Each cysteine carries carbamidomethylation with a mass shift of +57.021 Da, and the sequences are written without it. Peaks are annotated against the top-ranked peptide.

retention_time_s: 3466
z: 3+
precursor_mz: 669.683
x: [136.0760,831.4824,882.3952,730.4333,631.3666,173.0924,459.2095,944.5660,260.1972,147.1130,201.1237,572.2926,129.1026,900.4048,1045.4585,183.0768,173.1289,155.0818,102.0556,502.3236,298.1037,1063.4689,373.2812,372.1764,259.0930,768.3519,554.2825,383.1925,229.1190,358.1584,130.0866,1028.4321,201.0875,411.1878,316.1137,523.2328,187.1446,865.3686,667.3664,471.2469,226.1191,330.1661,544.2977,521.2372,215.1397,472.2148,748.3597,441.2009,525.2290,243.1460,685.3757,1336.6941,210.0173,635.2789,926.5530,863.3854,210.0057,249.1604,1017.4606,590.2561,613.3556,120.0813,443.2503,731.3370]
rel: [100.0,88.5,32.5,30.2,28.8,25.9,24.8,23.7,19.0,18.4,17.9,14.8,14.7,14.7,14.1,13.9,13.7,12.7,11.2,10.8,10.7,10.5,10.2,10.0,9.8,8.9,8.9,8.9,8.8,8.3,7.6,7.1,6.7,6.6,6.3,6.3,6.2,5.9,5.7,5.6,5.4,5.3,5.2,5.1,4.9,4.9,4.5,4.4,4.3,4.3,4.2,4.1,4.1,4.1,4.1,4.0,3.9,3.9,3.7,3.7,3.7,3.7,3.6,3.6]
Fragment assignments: 147.11 [y1 +K], 260.20 [y2 +I], 373.28 [y3 +I], 187.14 [y3(2+)], 502.32 [y4 +E], 631.37 [y5 +E], 730.43 [y6 +V], 831.48 [y7 +T], 944.57 [y8 +L], 1336.69 [y11 +DNY], 201.09 [b2 +EA], 316.11 [b3 +D], 900.40 [b8], 1063.47 [b9 +Y], 129.10 [y1-H2O], 130.09 [y1-NH3], 613.36 [y5-H2O], 926.55 [y8-H2O], 183.08 [b2-H2O], 298.10 [b3-H2O], 411.19 [b4-H2O], 525.23 [b5-H2O], 768.35 [b7-H2O], 882.40 [b8-H2O], 1045.46 [b9-H2O], 523.23 [b9-H2O(2+)], 102.06 [a1], 173.09 [a2], 173.13 [internal TV-CO], 201.12 [internal TV], 215.14 [internal LT], 229.12 [internal DL], 243.15 [internal NK], 259.09 [internal EE], 330.17 [internal TVE], 358.16 [internal VEE], 372.18 [internal EEI], 443.25 [internal LTVE], 459.21 [internal TVEE], 471.25 [internal VEEI], 472.21 [internal NKDN], 521.24 [internal KDNY], 136.08 [imm Y]
Possible identities:
  EADLNKDNYLTVEEIIK: 99%
Modifications: none | Calculated monoisotopic mass: 2006.0208 Da | Intensity explained: 85% | From protein: Reticulocalbin-3 (LOC116295890, A0A6P8HTJ0) | Protein positions: 279-295

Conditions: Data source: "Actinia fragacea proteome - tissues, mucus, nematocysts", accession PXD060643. Origin (species): Actinia fragacea. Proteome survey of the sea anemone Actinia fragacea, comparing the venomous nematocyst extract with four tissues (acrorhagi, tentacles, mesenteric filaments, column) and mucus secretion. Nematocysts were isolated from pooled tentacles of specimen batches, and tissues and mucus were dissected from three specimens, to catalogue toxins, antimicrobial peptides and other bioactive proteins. Experimental condition: extract: SDT buffer protein extract, trypsin digest. The digest was prepared with trypsin. Precursors were fragmented using HCD; instrument: Q Exactive HF.